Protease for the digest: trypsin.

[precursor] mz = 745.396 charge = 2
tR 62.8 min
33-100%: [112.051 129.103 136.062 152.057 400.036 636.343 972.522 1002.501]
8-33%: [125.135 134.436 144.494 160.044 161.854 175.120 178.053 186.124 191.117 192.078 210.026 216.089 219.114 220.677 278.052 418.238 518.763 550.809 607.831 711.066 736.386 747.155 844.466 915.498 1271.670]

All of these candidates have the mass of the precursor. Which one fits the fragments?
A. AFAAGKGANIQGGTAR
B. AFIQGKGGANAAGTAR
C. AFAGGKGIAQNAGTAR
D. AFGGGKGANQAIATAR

Choice D, AFGGGKGANQAIATAR.

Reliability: confident, 99%
Peak annotations:
ion	m/z
y10	972.522
y14^2+	636.343
y4	418.238
y8	844.466
precursor-H2O^2+	736.386
y9	915.498
y14	1271.670
y13^2+	607.831
a2	191.117
y1	175.120
y11^2+	550.809
b2	219.114